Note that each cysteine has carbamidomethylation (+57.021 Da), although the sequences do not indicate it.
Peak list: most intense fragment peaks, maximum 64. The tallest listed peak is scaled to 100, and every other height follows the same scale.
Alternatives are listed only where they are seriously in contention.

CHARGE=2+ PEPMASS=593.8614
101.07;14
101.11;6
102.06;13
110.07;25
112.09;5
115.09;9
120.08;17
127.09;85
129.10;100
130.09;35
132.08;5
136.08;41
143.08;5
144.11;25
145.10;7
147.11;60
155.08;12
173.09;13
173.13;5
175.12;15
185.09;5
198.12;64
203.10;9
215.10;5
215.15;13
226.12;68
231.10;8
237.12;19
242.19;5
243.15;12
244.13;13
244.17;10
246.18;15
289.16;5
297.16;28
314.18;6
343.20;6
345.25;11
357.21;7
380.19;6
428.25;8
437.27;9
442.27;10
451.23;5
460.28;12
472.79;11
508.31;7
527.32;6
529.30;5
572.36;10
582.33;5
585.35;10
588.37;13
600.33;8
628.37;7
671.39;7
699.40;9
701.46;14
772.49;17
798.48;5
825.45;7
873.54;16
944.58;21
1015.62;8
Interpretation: (carb)-KAATALKDVVK
Match probability: 0.99
PTMs: carbamylation on the N-terminus; Monoisotopic mass: 1185.7081 Da; Error: +0.1 ppm; Protein match: Protein disulfide-isomerase A6 (PDIA6, Q15084); Residues: 67-77; Species: Homo sapiens; Order taken from the database: none
Fragment annotation: 101.11 immonium K, 115.09 internal AA-CO, 129.10 y1-H2O, 130.09 y1-NH3, 143.08 internal AA, 144.11 a1, 145.10 internal AT-CO, 147.11 y1, 155.08 internal AT-H2O, 173.09 internal AT, 215.10 internal DV, 215.15 a2, 226.12 b2-NH3, 242.19 internal LK, 243.15 b2, 244.13 internal KD, 246.18 y2, 297.16 b3-NH3, 314.18 b3, 343.20 internal KDV, 345.25 y3, 357.21 internal LKD, 428.25 internal ALKD, 437.27 y8²⁺, 442.27 y4-H2O, 460.28 y4, 472.79 y9²⁺, 508.31 y10²⁺, 582.33 b6-NH3, 585.35 parent-NH3²⁺, 588.37 y5, 701.46 y6, 772.49 y7, 825.45 b8-NH3, 873.54 y8, 944.58 y9, 1015.62 y10

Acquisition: Sample: Homo sapiens. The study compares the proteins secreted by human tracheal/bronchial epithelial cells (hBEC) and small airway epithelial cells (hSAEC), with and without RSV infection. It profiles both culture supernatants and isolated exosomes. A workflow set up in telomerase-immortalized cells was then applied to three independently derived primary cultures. Protease: trypsin. Fragmented by HCD.